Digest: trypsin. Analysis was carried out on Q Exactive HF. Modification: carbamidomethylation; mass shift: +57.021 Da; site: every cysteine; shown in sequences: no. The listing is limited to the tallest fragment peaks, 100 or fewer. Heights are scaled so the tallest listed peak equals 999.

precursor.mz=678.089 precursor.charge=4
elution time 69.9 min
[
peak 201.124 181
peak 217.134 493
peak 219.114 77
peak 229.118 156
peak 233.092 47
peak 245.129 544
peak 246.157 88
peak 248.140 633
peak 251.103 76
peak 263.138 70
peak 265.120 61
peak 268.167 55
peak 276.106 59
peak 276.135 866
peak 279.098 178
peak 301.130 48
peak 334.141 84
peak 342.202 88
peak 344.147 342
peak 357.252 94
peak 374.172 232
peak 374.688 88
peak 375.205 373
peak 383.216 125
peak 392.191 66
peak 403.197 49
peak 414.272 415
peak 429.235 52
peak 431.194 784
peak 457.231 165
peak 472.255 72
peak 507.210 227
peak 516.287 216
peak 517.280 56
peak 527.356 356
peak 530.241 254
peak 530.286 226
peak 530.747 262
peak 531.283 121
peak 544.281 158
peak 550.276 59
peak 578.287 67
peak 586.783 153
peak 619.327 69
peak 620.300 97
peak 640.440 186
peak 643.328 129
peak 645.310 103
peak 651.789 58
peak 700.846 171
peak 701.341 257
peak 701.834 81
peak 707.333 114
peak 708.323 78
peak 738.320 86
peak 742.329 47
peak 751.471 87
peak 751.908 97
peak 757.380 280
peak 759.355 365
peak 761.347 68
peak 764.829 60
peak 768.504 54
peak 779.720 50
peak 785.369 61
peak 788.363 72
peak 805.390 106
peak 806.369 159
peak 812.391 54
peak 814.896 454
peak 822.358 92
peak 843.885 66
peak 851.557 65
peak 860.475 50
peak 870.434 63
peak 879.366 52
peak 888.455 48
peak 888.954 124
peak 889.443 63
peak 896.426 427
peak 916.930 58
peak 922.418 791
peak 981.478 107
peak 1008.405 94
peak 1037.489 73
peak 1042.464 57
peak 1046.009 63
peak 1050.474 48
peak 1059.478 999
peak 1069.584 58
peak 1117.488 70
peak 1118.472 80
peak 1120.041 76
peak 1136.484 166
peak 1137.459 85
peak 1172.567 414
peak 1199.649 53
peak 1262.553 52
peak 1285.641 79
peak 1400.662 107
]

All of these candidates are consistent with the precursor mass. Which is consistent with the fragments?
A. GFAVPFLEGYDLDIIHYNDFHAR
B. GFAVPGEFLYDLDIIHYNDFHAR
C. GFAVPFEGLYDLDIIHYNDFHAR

C - GFAVPFEGLYDLDIIHYNDFHAR. How many b and y ions does each candidate match? 22 for A, 21 for B and 24 for C.

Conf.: high
Fragment annotation: 1059.48 y8; 276.14 b3; 922.42 y7; 431.19 internal-PFEG; 248.14 a3; 245.13 internal-PF; 217.13 internal-PF-CO; 814.90 y13^2; 896.43 y14^2; 1172.57 y9; 375.21 b4; 759.36 y6; 344.15 internal-DLD; 757.38 y12^2; 530.75 y8^2 iso1; 701.34 y11^2 iso1; 530.24 y8^2; 374.17 internal-PFE; 507.21 internal-YDLD; 530.29 y4; 201.12 internal-DL-CO; 279.10 internal-YD; 700.85 y11^2; 457.23 internal-DLDI; 544.28 internal-PFEGL; 229.12 internal-DL; 586.78 y9^2; 643.33 y10^2; 383.22 y3; 981.48 y16^2; 1400.66 y11; 805.39 b8; 645.31 y5; 342.20 internal-LDI; 246.16 y2; 334.14 internal-FEG; 1285.64 y10; 219.11 internal-FA; 251.10 internal-YD-CO; 1037.49 y17-NH3^2; 472.26 b5; 619.33 b6; 1046.01 y17^2; 1042.46 y8-NH3; 268.17 internal-AVP; 301.13 internal-HY; 742.33 y6-NH3